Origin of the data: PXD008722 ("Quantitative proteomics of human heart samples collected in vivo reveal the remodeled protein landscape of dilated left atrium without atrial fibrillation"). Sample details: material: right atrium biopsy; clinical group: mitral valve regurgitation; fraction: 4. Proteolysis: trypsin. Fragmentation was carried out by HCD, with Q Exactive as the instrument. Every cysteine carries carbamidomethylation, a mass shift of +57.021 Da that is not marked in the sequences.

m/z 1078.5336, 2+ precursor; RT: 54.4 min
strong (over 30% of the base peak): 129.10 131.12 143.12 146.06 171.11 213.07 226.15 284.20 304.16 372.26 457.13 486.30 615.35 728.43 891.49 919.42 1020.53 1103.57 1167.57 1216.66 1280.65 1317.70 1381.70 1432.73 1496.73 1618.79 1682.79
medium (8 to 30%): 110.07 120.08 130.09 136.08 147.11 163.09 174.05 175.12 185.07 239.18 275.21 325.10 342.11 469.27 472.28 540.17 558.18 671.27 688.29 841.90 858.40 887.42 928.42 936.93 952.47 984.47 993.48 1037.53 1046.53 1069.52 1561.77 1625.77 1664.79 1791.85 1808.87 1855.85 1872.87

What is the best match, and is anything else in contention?
GIIW[Trp->Kynurenin]GEDTLM[Oxidation]EYLENPKK
Match probability: 0.90

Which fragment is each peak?
y1+ (147.11), y2+ (275.21), y3+ (372.26), y4+ (486.30), y5+ (615.35), y6+ (728.43), y7+ (891.49), y8+ (1020.53), y9+ (1167.57), y10+ (1280.65), y11+ (1381.70), y12+ (1496.73), y13+ (1625.77), y14+ (1682.79), y14++ (841.90), y15+ (1872.87), y15++ (936.93), y16++ (993.48), b2+ (171.11), b3+ (284.20), y1-H2O+ (129.10), y1-NH3+ (130.09), y4-NH3+ (469.27), y9-CH4SO+ (1103.57), y10-CH4SO+ (1216.66), y11-CH4SO+ (1317.70), y12-CH4SO+ (1432.73), y13-CH4SO+ (1561.77), y14-CH4SO+ (1618.79), y14-H2O+ (1664.79), y15-CH4SO+ (1808.87), y15-NH3+ (1855.85), y15-NH3++ (928.42), y16-H2O++ (984.47), b8-H2O+ (858.40), a2+ (143.12), parent-CH4SO++ (1046.53), parent-H2O++ (1069.52), PK internal (226.15), IW[Trp->Kynurenin] internal (304.16), imm(Y) (136.08)

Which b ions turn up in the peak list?
b2 and b3.

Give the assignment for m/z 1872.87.
The annotation at m/z 1872.87 is y15+, which stands for the last 15 residues (WGEDTLMEYLENPKK), charge 1+.

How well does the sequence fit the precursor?
The m/z calculates to 1078.5326, so the error is +0.9 ppm.

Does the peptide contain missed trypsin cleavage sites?
The missed-cleavage count is 1, with no cut after K17.